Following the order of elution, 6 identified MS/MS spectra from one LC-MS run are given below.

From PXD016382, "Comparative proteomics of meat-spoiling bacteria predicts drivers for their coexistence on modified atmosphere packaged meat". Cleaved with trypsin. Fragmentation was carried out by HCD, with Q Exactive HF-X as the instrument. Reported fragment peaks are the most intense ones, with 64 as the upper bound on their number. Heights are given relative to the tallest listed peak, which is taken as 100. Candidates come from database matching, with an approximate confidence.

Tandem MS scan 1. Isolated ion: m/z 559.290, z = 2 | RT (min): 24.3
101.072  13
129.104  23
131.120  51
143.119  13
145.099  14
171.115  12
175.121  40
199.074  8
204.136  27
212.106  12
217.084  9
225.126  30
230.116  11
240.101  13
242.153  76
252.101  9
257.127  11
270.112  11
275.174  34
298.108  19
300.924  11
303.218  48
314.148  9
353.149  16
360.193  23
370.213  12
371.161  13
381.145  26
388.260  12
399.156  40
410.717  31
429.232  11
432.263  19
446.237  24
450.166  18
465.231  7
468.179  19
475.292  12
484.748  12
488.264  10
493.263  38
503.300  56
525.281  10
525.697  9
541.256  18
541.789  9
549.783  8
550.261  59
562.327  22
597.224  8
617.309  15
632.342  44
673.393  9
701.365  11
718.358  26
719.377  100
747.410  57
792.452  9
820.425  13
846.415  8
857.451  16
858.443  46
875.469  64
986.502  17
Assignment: GLTQTEANQR
Match confidence: 90%
Formula: C44H76N16O18
Fragment matches: 101.072 imm Q, 143.119 a2, 171.115 b2, 175.121 y1, 465.231 y8-H2O^2, 488.264 y4, 617.309 y5, 718.358 y6, 846.415 y7

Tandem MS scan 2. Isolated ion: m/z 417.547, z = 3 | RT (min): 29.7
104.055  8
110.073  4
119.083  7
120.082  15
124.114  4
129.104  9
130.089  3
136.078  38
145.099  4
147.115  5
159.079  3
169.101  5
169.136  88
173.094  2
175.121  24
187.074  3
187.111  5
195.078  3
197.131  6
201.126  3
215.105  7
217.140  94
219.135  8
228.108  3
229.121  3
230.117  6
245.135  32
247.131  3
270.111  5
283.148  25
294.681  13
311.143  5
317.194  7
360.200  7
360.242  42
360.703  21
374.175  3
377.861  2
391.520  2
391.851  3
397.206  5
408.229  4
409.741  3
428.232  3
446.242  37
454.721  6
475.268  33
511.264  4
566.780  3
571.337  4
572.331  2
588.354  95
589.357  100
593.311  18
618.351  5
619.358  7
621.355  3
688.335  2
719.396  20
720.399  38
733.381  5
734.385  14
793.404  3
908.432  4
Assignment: TQIDGDNFGKR
Match confidence: 90%
Formula: C52H83N17O19
Fragment matches: 120.082 imm F, 175.121 y1, 230.117 b2, 360.242 y3, 397.206 y7^2, 454.721 y8^2, 511.264 y9^2, 566.780 y10-NH3^2, 621.355 y5, 793.404 y7, 908.432 y8

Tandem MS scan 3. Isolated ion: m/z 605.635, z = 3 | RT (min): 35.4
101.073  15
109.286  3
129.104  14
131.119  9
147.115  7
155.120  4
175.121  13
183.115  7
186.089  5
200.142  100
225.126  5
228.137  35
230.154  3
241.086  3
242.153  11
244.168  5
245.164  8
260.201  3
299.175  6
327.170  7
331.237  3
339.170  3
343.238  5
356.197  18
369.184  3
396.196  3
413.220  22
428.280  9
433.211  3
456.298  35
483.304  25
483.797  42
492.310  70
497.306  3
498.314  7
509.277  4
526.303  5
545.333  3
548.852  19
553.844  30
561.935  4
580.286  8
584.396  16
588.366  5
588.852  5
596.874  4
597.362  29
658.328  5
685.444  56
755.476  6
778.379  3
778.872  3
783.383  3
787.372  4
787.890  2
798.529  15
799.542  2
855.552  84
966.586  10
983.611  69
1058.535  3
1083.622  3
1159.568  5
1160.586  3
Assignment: LQEEGVTFQNHVNGDK
Match confidence: 90%
Formula: C77H119N23O28
Fragment matches: 101.073 imm Q, 129.104 y1-H2O, 147.115 y1, 225.126 b2-NH3, 242.153 b2, 433.211 y4, 580.286 y10^2, 658.328 y12^2, 778.379 y14-H2O^2, 778.872 y14-NH3^2, 783.383 y7, 787.372 y14^2, 1159.568 y10

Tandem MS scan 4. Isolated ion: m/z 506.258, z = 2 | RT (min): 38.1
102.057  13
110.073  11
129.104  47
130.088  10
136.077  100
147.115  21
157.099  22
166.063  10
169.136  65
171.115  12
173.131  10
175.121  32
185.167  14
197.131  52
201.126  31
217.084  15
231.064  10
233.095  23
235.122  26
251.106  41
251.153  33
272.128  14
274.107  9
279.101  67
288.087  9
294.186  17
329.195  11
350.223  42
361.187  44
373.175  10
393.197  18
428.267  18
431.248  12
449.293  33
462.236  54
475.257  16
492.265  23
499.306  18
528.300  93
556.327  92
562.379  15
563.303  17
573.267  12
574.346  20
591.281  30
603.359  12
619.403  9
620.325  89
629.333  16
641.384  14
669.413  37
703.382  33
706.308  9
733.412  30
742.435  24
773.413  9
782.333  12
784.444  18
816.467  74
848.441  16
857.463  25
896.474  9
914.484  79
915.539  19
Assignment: YDIGAVAM(ox)R
Match confidence: 99%
Formula: C43H70N12O14S
Fragment matches: 136.077 imm Y, 175.121 y1, 251.106 a2, 279.101 b2, 329.195 y3-CH4SO, 393.197 y3, 428.267 y4-CH4SO, 492.265 y4, 499.306 y5-CH4SO, 556.327 y6-CH4SO, 563.303 y5, 620.325 y6, 669.413 y7-CH4SO, 733.412 y7, 784.444 y8-CH4SO, 848.441 y8

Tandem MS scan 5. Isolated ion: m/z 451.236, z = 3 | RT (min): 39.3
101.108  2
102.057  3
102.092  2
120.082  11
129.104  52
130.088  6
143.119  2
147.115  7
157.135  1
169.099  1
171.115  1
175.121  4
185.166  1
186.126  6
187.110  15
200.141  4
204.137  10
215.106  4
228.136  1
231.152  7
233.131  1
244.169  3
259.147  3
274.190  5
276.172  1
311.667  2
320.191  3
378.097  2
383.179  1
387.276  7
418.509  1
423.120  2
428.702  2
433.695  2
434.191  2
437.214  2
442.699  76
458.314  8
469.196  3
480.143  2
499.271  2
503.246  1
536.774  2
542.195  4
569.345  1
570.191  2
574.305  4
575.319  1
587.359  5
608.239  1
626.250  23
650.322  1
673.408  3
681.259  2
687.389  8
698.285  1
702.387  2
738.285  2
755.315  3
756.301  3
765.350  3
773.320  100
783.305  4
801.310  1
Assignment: TGKTDFDEALVR
Match confidence: 90%
Formula: C58H94N16O21
Fragment matches: 101.108 imm K, 102.057 imm E, 120.082 imm F, 175.121 y1, 274.190 y2, 383.179 b7^2, 387.276 y3, 458.314 y4, 569.345 y5-H2O, 587.359 y5, 650.322 b6, 702.387 y6, 765.350 b7

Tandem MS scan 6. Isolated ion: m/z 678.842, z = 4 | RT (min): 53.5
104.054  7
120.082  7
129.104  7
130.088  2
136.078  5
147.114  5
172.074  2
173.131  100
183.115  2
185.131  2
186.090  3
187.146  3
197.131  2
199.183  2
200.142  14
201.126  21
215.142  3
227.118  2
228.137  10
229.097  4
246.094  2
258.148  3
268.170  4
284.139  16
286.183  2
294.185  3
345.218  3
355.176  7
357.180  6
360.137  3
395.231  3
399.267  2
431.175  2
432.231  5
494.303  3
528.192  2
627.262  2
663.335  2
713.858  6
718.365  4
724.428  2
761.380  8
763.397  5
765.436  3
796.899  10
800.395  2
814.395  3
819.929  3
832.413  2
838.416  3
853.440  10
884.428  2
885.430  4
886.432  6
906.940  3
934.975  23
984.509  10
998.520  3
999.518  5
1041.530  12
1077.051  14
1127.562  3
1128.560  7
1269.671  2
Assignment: SLGGGGMANVYLAHDEFLDRDVTFK
Match confidence: 99%
Formula: C120H182N32O38S
Fragment matches: 104.054 imm M, 120.082 imm F, 129.104 y1-H2O, 130.088 y1-NH3, 136.078 imm Y, 147.114 y1, 172.074 int. GGG, 173.131 a2, 183.115 b2-H2O, 185.131 int. LA, 186.090 int. AN, 201.126 b2, 228.137 int. LGG, 229.097 int. GGGG, 246.094 int. GGM, 258.148 b3, 294.185 y2, 395.231 y3, 494.303 y4, 718.365 y18^3, 761.380 y12^2, 765.436 y6, 796.899 y13^2, 853.440 y14^2, 934.975 y15^2, 984.509 y16^2, 1041.530 y17^2, 1077.051 y18^2, 1269.671 y10